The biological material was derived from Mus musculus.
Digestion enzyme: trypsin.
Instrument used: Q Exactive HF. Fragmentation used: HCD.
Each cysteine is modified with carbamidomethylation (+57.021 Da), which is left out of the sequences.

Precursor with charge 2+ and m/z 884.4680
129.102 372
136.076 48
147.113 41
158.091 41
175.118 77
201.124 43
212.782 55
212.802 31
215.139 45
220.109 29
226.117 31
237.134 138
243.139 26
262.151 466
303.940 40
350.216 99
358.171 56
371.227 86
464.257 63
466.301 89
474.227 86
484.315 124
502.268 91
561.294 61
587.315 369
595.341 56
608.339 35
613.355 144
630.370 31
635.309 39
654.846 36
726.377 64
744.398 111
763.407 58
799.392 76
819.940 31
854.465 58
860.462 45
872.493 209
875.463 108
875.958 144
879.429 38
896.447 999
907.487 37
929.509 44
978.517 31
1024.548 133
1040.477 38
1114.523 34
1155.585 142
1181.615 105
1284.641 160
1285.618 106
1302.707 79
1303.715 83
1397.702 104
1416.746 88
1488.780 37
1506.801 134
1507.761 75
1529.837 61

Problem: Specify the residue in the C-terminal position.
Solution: Arginine, i.e. R.

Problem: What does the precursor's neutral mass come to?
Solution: Take the m/z, subtract 1.00728, multiply what remains by 2, and you get 1766.921 Da.

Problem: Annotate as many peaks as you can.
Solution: 175.118 = y1 +R, 262.151 = y2 +S, 474.227 = y4 +PD, 587.315 = y5 +I, 799.392 = y7 +PD, 896.447 = y8 +P, 1024.548 = y9 +K, 1155.585 = y10 +M, 1284.641 = y11 +E, 1397.702 = y12 +L, 763.407 = y13++ +K, 819.940 = y14++ +I, 371.227 = b3 +EIK, 484.315 = b4 +L, 613.355 = b5 +E, 744.398 = b6 +M, 872.493 = b7 +K, 1181.615 = b10 +PPD, 1506.801 = b13 +IPD, 158.091 = y1-NH3, 879.429 = y8-NH3, 466.301 = b4-H2O, 595.341 = b5-H2O, 726.377 = b6-H2O, 854.465 = b7-H2O, 1488.780 = b13-H2O, 215.139 = a2, 875.463 = precursor-H2O++, 875.958 = precursor-NH3++, 502.268 = int. KLEM

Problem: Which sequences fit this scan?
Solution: EIKLEMKPPDIPDSR
ID confidence: confident

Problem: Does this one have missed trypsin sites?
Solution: 1, namely after K3.

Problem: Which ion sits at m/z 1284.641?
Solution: m/z 1284.641 corresponds to y11, i.e. the last 11 residues (EMKPPDIPDSR), charge 1+.

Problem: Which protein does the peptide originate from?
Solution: Titin (Ttn, A2ASS6), residues 9815 to 9829.

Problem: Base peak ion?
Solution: Assignment for m/z 896.447: y8, i.e. the last 8 residues (PPDIPDSR), charge 1+.